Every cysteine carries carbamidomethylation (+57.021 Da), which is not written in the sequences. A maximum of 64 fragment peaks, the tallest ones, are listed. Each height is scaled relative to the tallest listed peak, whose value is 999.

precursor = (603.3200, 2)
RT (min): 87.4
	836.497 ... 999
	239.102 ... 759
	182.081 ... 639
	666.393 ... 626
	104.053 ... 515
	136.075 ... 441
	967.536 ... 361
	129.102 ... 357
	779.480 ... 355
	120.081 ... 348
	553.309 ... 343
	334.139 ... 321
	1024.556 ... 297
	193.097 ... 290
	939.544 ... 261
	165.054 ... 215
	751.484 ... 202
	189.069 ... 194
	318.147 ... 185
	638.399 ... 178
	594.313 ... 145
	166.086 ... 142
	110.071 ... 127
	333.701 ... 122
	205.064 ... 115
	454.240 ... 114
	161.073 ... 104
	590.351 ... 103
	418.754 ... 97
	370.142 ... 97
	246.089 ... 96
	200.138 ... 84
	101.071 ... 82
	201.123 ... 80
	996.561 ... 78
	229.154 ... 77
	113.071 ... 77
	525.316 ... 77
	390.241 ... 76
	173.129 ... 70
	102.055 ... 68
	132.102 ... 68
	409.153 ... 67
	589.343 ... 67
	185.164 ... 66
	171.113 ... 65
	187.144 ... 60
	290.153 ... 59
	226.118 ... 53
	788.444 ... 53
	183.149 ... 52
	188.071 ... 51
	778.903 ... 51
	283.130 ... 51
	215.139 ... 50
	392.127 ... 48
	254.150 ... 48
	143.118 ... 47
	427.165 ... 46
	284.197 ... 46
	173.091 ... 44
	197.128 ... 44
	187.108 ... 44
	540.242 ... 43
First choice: RAPEVILGMGY
Conf.: secure
Molecular formula: C54H88N14O15S | Calculated mass: 1204.6274 Da | Intensity explained: 67% | Backbone bonds with an ion: 7 of 10
Matched peaks:
102.055 → Imm-E
104.053 → Imm-M
136.075 → Imm-Y
143.118 → internal LG-CO
161.073 → internal GM-CO
171.113 → internal LG
182.081 → y1
189.069 → internal GM
239.102 → y2
246.089 → internal GMG
284.197 → internal ILG
333.701 → b6++
370.142 → y3
390.241 → b7++
409.153 → y4-H2O
418.754 → b8++
427.165 → y4
454.240 → b4
525.316 → a5
553.309 → b5
594.313 → precursor-H2O++
638.399 → a6
666.393 → b6
751.484 → a7
779.480 → b7
836.497 → b8
939.544 → a9
967.536 → b9
996.561 → a10
1024.556 → b10

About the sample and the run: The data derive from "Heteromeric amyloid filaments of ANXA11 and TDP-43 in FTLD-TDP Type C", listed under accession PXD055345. Organism(s): Homo sapiens. Sample conditions: material: prefrontal cortex, sarkosyl-insoluble filament extract; clinical group: FTLD-TDP type C; extract: sarkosyl-insoluble, chymotrypsin digest; fraction: 4. Proteins were proteolysed with chymotrypsin. The mass spectrometer used was Q Exactive Plus, with HCD as the fragmentation method.